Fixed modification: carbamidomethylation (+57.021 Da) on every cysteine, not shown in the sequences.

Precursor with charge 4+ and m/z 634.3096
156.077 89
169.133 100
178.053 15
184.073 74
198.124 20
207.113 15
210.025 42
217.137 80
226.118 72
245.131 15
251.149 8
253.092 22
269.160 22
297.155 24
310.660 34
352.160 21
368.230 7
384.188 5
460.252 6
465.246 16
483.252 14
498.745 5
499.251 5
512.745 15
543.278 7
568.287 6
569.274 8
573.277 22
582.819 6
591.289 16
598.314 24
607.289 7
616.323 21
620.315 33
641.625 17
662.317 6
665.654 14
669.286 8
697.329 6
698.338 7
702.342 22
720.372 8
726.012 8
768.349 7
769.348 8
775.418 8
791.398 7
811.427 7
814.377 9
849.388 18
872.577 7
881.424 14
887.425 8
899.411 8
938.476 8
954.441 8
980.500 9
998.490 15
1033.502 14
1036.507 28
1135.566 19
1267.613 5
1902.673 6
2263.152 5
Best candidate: IMPQASFDQLHMVSETVHDVLH
Confidence: 0.90
Other candidates: none found
PTMs: none
Calculated monoisotopic mass: 2533.2094 Da
Mass error: -0.0 ppm
Explained intensity: 42%
Bonds covered: 9 of 21
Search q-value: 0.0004
Observed mass: 2533.209 Da
Termini: one end was not made by the enzyme
Peak identities: y1 156.077, y2 269.160, y3 368.230, y4 483.252, y5 620.315, y5++ 310.660, y9 1036.507, y10 1135.566, y10++ 568.287, y12++ 702.342, y20++++ 573.277, b2 245.131, y2-H2O 251.149, y4-H2O 465.246, b15-NH3++ 849.388, b16-H2O++ 899.411, a2 217.137, prec++ 1267.613, int(PQA) 297.155, int(VHD) 352.160, int(PQAS) 384.188

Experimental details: The sample analysed here came from Salmo salar. The protease used was trypsin. Source instrument: Q Exactive.